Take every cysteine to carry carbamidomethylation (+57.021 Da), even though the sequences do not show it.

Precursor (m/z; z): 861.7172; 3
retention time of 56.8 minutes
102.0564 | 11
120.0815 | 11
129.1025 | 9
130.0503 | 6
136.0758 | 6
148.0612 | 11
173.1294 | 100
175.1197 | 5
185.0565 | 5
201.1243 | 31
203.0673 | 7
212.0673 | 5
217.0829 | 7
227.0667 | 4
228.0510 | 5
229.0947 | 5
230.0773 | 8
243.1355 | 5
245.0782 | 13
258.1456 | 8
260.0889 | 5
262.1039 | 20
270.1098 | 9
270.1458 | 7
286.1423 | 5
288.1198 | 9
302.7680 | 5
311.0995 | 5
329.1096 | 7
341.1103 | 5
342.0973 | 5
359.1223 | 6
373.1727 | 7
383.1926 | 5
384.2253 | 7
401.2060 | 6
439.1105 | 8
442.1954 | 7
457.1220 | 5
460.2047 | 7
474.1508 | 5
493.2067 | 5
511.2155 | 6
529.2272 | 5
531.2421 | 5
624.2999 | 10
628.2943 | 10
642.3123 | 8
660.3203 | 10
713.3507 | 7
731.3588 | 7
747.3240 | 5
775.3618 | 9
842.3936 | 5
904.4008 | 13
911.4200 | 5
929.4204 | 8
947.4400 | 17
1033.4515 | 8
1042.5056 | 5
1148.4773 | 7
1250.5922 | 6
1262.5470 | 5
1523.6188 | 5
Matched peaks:
148.0612: y1
262.1039: y2
1523.6188: y13
201.1243: b2
258.1456: b3
373.1727: b4
460.2047: b5
660.3203: b7
731.3588: b8
947.4400: b10
130.0503: y1-H2O
245.0782: y2-NH3
359.1223: y3-NH3
474.1508: y4-NH3
442.1954: b5-H2O
529.2272: b6-H2O
642.3123: b7-H2O
713.3507: b8-H2O
929.4204: b10-H2O
1042.5056: b11-H2O
173.1294: a2
185.0565: internal-DS-H2O
203.0673: internal-DS
217.0829: internal-TD
229.0947: internal-NN
230.0773: internal-DN
260.0889: internal-GDS
270.1098: internal-ATD-H2O
286.1423: internal-LGD
288.1198: internal-ATD
384.2253: internal-PSAK
401.2060: internal-LATD
628.2943: internal-PSAKED
102.0564: imm E
120.0815: imm F
Top hit: SLGDSSLATDLPSAKEDFEEDNNE, 90%
PTMs: none
Bond coverage: 10 of 23
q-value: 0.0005
Residues the ladder does not order: S1-L2, S6-L7, T9-D10, P12-N22

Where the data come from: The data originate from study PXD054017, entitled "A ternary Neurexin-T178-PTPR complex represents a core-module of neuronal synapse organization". Species in the dataset: Mus musculus and Rattus norvegicus. Protein digestion was performed with trypsin. Fragmentation was done with HCD.